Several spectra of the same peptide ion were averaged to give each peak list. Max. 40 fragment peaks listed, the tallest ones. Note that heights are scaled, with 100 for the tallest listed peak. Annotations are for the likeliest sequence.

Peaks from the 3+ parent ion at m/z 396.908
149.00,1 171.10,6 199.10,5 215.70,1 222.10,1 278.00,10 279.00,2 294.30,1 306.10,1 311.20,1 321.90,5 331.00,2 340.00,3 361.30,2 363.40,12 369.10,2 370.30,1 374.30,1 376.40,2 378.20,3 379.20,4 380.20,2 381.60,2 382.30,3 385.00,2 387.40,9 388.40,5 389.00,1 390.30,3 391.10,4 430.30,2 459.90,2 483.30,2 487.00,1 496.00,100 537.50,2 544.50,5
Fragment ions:
  171.10 a2
  199.10 b2
  278.00 b3-H2O
  363.40 y10³⁺
  391.10 prec-H2O³⁺
  496.00 y9²⁺
  544.50 y10²⁺
Matches:
* TPPRPPLPVSK (0.90)
Chemical formula: C55H93N15O14
Theoretical neutral mass: 1187.7026 Da
Protein match: Large ribosomal subunit protein uL15m (mrpl10, Q9Y7M5)
Order taken from the database: P3-K11

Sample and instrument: The sample derives from Schizosaccharomyces pombe. MS2 fragmentation method: CID. Fragment masses are of low resolution, good to about 0.5 m/z.